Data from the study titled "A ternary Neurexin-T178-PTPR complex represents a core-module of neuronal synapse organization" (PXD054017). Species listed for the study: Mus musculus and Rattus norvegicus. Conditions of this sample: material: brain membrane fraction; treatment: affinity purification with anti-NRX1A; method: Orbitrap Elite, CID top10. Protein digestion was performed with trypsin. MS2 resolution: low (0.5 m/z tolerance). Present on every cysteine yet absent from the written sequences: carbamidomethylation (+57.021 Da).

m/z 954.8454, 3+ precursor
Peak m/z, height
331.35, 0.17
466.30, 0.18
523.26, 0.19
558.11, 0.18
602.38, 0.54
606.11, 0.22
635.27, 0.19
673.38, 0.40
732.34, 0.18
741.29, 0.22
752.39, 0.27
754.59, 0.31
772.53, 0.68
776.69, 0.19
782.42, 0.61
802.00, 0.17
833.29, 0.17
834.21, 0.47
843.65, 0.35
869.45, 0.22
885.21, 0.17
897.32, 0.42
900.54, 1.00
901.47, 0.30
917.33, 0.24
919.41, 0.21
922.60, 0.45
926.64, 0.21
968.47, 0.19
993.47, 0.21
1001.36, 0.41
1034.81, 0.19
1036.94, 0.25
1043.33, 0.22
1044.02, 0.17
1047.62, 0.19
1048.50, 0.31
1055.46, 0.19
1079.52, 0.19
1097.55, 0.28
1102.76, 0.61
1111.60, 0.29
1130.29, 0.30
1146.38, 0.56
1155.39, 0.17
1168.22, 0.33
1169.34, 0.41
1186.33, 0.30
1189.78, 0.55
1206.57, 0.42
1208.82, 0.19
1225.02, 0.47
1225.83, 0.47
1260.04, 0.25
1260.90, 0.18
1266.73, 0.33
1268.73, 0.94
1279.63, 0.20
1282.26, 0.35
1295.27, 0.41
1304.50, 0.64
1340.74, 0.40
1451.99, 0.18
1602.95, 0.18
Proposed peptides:
#1 SGDAPITVQQ[Deamidated]LGTAYVSATTGAVATALGLK - favoured
#2 SGDAPITVQ[Deamidated]QLGTAYVSATTGAVATALGLK - outside chance
Same sequence; the site is what is uncertain.
Neutral mass: 2861.514 Da
What each peak is for the leading candidate: 900.54 -> y10; 772.53 -> y8; 1102.76 -> y12; 602.38 -> y6; 922.60 -> b19-H2O++; 1001.36 -> y11 or b21-H2O++; 1340.74 -> b14; 673.38 -> y7; 843.65 -> y9; 1266.73 -> y26++; 901.47 -> y10 M+1; 1111.60 -> b11; 752.39 -> b15++; 1036.94 -> b22-H2O++; 741.29 -> b8; 869.45 -> b9; 523.26 -> b6-H2O; 635.27 -> b13++; 1602.95 -> b16; 331.35 -> b4; 802.00 -> b16++